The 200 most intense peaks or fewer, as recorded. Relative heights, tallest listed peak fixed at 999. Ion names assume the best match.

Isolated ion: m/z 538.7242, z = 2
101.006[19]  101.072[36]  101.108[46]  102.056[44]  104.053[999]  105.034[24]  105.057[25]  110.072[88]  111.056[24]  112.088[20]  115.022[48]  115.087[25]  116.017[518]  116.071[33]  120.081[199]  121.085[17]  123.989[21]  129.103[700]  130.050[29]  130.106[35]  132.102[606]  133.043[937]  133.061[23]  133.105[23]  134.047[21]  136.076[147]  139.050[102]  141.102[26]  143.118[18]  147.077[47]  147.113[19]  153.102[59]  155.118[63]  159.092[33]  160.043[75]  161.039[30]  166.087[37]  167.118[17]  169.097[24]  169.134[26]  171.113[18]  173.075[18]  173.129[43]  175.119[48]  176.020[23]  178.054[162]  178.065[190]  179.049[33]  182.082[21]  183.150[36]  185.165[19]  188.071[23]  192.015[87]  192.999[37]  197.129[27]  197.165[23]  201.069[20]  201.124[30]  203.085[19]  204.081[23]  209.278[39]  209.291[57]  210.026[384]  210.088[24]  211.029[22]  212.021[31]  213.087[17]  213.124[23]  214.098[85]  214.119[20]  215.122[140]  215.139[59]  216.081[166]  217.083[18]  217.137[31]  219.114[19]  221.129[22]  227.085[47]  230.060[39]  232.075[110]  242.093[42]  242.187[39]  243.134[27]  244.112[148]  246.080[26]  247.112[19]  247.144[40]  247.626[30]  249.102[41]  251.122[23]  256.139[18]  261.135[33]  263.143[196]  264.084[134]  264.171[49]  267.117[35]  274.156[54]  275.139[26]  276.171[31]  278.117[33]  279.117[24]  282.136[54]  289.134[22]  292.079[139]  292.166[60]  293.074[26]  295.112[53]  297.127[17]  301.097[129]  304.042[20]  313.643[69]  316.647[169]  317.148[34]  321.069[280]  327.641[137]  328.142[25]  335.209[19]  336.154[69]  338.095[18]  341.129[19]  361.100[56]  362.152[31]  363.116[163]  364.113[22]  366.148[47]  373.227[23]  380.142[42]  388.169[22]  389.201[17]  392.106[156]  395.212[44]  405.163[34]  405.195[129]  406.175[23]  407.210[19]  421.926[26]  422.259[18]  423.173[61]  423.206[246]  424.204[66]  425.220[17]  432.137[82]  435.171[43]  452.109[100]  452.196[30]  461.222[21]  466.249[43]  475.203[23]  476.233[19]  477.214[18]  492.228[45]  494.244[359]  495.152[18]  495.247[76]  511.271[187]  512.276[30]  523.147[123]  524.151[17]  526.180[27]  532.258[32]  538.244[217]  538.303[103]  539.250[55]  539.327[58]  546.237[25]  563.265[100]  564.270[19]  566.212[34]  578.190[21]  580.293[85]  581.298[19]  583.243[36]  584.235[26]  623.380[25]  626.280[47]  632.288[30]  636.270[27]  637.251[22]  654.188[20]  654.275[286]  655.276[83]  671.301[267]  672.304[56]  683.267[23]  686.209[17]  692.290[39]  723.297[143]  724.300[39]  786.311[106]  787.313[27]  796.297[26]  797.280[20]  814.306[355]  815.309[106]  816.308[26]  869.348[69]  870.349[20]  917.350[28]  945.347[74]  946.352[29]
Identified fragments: 101.108 is a1; 104.053 is immonium M; 105.057 is immonium M isotope; 132.102 is y1; 133.043 is immonium C(cam); 133.105 is y1 isotope; 134.047 is immonium C(cam) isotope; 136.076 is immonium Y; 247.626 is b4++; 263.143 is y2; 264.171 is a2; 274.156 is b2-H2O; 275.139 is b2-NH3; 292.166 is b2; 327.641 is b5++; 328.142 is b5++ isotope; 363.116 is internal MAC[Carbamidomethyl]; 366.148 is internal YMA; 392.106 is internal AC[Carbamidomethyl]C[Carbamidomethyl]; 395.212 is a3; 405.163 is y3-H2O; 405.195 is b3-H2O; 423.173 is y3; 423.206 is b3; 452.109 is internal C[Carbamidomethyl]C[Carbamidomethyl]M; 466.249 is a4; 476.233 is b4-H2O; 477.214 is b4-NH3; 494.244 is b4; 495.247 is b4 isotope; 523.147 is internal MAC[Carbamidomethyl]C[Carbamidomethyl]; 524.151 is internal MAC[Carbamidomethyl]C[Carbamidomethyl] isotope; 526.180 is internal YMAC[Carbamidomethyl]; 626.280 is a5; 636.270 is b5-H2O; 637.251 is b5-NH3; 654.275 is b5; 655.276 is b5 isotope; 786.311 is a6; 787.313 is a6 isotope; 796.297 is b6-H2O; 797.280 is b6-NH3; 814.306 is b6; 815.309 is b6 isotope; 816.308 is b6 2nd isotope; 917.350 is a7; 945.347 is b7; 946.352 is b7 isotope
Possible peptides: {"KYMAC[Carbamidomethyl]C[Carbamidomethyl]ML": 0.99}
Modifications: carbamidomethylation on C5 and carbamidomethylation on C6
Monoisotopic mass: 1075.4323 Da
Precursor error: +1.4 ppm
Explained intensity: 41%
Bond coverage: 6 of 7
Peptide ends: one end was not made by the enzyme
Order not fixed by the main ion series: K1-Y2

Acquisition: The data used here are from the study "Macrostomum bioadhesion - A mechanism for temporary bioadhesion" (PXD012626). The sample was prepared from Macrostomum lignano. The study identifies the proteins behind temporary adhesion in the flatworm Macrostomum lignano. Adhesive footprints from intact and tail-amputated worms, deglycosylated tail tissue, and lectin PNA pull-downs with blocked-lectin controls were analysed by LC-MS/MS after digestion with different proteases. Sample details: strain: DV1; material: tail tissue; extract: deglycosylated. The peptides come from proteins digested with Lys-N. Spectra from Q Exactive, fragmentation method HCD.